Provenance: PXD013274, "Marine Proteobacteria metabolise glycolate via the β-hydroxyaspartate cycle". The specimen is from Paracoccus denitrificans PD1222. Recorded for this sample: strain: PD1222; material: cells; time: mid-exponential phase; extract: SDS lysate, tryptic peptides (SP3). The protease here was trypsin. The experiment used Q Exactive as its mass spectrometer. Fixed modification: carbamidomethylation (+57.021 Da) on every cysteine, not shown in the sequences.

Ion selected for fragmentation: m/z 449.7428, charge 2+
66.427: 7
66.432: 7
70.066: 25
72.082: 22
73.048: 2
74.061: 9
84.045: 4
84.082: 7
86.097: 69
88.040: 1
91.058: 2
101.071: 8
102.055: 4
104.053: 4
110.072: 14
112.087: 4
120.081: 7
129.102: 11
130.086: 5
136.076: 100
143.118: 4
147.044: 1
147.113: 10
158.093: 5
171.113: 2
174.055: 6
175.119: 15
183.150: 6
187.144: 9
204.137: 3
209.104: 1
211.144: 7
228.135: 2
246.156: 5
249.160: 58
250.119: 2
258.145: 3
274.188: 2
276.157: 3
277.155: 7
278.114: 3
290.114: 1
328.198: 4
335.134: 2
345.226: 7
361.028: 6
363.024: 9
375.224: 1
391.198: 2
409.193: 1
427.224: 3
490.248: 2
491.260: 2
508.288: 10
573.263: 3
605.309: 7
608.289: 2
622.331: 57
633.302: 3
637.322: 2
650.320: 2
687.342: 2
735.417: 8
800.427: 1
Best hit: YINYGIR 0.99
Elemental formula: C42H63N11O11
Calculated mass: 897.4709 Da
Mass error: +0.2 ppm
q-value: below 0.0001
Source protein: Transketolase (Pden_1275, A1B1I6)
Measured neutral mass: 897.471 Da
Order not shown by the fragments: G5-I6
Assignments: 136.076 [Y immonium], 86.097 [L/I immonium], 249.160 [a2], 622.331 [y5], 175.119 [y1], 508.288 [y4], 735.417 [y6], 345.226 [y3], 605.309 [y5-NH3], 277.155 [b2], 158.093 [y1-NH3], 112.087 [R-NH3 immonium], 143.118 [internal GI-CO], 328.198 [y3-NH3], 278.114 [internal NY], 335.134 [internal NYG], 391.198 [b3], 228.135 [internal IN], 250.119 [internal NY-CO], 171.113 [internal GI], 491.260 [y4-NH3]